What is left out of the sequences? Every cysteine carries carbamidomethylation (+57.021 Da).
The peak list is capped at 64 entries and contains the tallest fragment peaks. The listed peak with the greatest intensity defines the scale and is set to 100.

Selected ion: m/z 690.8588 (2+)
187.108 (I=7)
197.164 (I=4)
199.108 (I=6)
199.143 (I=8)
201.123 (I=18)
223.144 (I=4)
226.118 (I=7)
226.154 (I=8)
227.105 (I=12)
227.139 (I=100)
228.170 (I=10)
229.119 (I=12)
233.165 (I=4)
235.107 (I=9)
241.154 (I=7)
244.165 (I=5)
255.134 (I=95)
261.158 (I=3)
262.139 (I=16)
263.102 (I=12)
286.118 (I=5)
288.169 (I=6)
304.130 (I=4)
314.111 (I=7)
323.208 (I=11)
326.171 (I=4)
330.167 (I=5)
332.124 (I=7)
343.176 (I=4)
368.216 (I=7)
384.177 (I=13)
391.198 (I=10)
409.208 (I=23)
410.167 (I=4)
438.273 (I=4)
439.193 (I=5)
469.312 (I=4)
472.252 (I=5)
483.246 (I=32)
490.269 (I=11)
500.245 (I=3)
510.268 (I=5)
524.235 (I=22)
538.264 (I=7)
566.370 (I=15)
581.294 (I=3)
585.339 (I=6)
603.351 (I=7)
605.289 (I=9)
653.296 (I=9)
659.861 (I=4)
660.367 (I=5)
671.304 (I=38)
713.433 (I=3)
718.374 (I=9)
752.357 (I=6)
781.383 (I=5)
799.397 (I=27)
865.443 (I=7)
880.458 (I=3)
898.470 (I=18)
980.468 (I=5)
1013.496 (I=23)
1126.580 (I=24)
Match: (+26)-VELDVKFDFDK
Probability: 90%
Calculated mass: 1379.6973 Da
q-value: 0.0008
Measured neutral mass: 1379.703 Da
Peak annotations:
201.123: int. LD-CO
227.139: a2
228.170: int. VK
229.119: int. LD
235.107: int. FD-CO
255.134: b2
262.139: y2
263.102: int. FD
368.216: b3
391.198: y3-H2O
409.208: y3
410.167: int. FDF
483.246: b4
490.269: int. DVKF
524.235: y4
538.264: int. KFDF
653.296: y5-H2O
671.304: y5
781.383: y6-H2O
799.397: y6
880.458: y7-H2O
898.470: y7
1013.496: y8
1126.580: y9

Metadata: Protein cleavage by trypsin. MS2 spectra: HCD, acquired on Q Exactive.